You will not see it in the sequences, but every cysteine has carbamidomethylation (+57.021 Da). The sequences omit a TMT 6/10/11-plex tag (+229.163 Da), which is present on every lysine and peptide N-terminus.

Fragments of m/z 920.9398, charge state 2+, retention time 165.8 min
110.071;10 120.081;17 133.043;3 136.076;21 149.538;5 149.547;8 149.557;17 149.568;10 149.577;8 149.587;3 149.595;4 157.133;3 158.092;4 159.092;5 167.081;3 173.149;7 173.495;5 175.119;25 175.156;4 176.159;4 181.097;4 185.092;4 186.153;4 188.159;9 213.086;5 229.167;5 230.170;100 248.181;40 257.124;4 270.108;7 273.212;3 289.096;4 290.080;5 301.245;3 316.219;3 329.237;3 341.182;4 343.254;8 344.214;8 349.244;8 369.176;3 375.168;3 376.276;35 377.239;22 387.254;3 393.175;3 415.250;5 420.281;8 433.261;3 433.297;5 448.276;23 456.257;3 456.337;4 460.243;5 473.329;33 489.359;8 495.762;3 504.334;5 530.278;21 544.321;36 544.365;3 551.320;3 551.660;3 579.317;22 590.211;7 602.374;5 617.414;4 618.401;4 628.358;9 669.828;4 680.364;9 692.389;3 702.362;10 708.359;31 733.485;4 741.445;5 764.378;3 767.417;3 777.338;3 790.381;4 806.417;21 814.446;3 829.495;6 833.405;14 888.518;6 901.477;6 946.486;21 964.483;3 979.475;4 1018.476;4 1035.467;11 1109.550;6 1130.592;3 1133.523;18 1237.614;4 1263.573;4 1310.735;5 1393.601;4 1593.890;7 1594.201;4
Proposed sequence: FAMEPDDFDANALR
Estimated confidence: confident
Not ruled out: none in contention
Elemental formula: C78[13C]4H122N19[15N]O26S
Calculated monoisotopic mass: 1839.8664 Da
Error: -0.8 ppm
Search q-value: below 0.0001
Neutral mass: 1839.865 Da
Ions assigned: 120.081 -> imm. F | 158.092 -> y(1)-17 | 175.119 -> y(1) | 230.170 -> cleaved tag | 257.124 -> internal-ANA | 349.244 -> a(1) | 377.239 -> b(1) | 420.281 -> a(2) | 448.276 -> b(2) | 456.257 -> y(4)-17 | 544.321 -> y(5) | 551.320 -> a(3) | 579.317 -> b(3) | 590.211 -> internal-PDDFD | 680.364 -> a(4) | 708.359 -> b(4) | 806.417 -> y(7) | 1035.467 -> b(7) | 1133.523 -> y(10) | 1393.601 -> y(12)

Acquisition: This sample is of Sus scrofa domesticus origin. Protease used: trypsin. Acquisition details: instrument Orbitrap Fusion, fragmentation HCD.